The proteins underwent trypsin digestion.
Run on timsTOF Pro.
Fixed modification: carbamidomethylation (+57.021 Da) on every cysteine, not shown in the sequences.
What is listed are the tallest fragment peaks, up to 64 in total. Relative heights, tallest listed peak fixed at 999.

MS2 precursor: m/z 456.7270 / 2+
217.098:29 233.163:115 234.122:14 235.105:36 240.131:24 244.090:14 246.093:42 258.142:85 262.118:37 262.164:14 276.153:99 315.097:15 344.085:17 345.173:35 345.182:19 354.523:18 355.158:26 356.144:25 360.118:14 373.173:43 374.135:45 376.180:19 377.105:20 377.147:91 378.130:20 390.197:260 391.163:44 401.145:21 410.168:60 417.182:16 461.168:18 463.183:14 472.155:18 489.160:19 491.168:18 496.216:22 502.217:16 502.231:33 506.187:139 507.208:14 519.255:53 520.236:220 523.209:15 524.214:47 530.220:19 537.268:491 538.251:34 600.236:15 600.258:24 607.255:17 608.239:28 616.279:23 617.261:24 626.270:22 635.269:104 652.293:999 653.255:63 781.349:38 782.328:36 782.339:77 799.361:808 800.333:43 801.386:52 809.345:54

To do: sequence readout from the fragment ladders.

Converting the precursor at m/z 456.7270 (2+) to neutral mass gives 911.439 Da.

Take water plus a proton (19.018) as the start and read the y series from the C-terminus:
y2 276.153: +257.135 = a gap (could be A + W, or E + K, or R + T, in either order)
y3 390.197: +114.044 = N
y4 537.268: +147.071 = F
y5 652.293: +115.025 = D
y6 799.361: +147.068 = F
End of the y ladder to MH+: 113.09 = L/I

Combined: LFDFN[gap 257.135]. These steps give only the mass of each gap. L stands for leucine or isoleucine, which have the same mass.

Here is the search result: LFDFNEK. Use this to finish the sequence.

257.135: EK, 257.138 by calculation
Total: 911.439 Da calculated, 911.439 Da from the precursor.

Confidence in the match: very strong, 99%
Fragment annotation:
| m/z | ion |
|---|---|
| 276.153 | y2 +EK |
| 390.197 | y3 +N |
| 537.268 | y4 +F |
| 652.293 | y5 +D |
| 799.361 | y6 +F |
| 376.180 | b3 +LFD |
| 258.142 | y2-H2O |
| 373.173 | y3-NH3 |
| 519.255 | y4-H2O |
| 520.236 | y4-NH3 |
| 635.269 | y5-NH3 |
| 781.349 | y6-H2O |
| 782.339 | y6-NH3 |
| 233.163 | a2 |
| 234.122 | internal FN-CO |
| 244.090 | internal NE |
| 262.118 | internal FN |
| 377.147 | internal DFN |
| 391.163 | internal FNE |
| 410.168 | internal FDF |
| 506.187 | internal DFNE |
| 524.214 | internal FDFN |